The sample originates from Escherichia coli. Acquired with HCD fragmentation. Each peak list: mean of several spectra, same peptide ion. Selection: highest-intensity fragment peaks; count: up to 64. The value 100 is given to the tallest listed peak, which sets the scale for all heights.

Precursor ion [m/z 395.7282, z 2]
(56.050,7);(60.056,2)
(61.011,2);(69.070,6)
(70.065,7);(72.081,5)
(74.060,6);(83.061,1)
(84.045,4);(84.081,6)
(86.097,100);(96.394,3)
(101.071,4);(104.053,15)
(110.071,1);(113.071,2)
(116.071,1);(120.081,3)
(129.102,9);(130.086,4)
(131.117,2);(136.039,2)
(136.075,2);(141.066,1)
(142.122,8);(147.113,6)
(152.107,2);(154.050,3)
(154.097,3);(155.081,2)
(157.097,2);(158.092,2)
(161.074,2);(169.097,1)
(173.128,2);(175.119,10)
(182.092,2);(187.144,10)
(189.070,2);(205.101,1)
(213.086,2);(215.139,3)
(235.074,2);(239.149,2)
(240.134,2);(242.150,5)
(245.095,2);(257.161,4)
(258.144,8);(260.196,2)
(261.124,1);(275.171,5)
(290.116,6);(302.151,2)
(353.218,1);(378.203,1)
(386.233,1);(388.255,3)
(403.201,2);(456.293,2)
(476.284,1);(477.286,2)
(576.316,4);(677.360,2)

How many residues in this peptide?
It has 7 residues.

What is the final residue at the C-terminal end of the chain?
Lysine, K.

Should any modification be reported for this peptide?
None to report.

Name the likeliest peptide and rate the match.
ITGMLQK, 99%

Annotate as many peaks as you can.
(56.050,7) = ?;(60.056,2) = ?
(61.011,2) = ?;(69.070,6) = ?
(70.065,7) = ?;(72.081,5) = ?
(74.060,6) = imm. T;(83.061,1) = ?
(84.045,4) = imm. Q-NH3;(84.081,6) = imm. K-NH3
(86.097,100) = imm. L/I;(96.394,3) = ?
(101.071,4) = imm. Q;(104.053,15) = imm. M
(110.071,1) = ?;(113.071,2) = ?
(116.071,1) = ?;(120.081,3) = ?
(129.102,9) = y1-H2O;(130.086,4) = y1-NH3
(131.117,2) = ?;(136.039,2) = ?
(136.075,2) = ?;(141.066,1) = ?
(142.122,8) = ?;(147.113,6) = y1
(152.107,2) = ?;(154.050,3) = ?
(154.097,3) = ?;(155.081,2) = ?
(157.097,2) = ?;(158.092,2) = ?
(161.074,2) = int(GM-CO);(169.097,1) = ?
(173.128,2) = ?;(175.119,10) = ?
(182.092,2) = ?;(187.144,10) = a2
(189.070,2) = int(GM);(205.101,1) = ?
(213.086,2) = ?;(215.139,3) = b2
(235.074,2) = ?;(239.149,2) = ?
(240.134,2) = ?;(242.150,5) = int(LQ)
(245.095,2) = ?;(257.161,4) = y2-H2O
(258.144,8) = y2-NH3;(260.196,2) = ?
(261.124,1) = ?;(275.171,5) = y2
(290.116,6) = int(TGM);(302.151,2) = int(GML)
(353.218,1) = ?;(378.203,1) = ?
(386.233,1) = ?;(388.255,3) = y3
(403.201,2) = b4;(456.293,2) = ?
(476.284,1) = ?;(477.286,2) = ?
(576.316,4) = y5;(677.360,2) = y6

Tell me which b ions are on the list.
b2 and b4.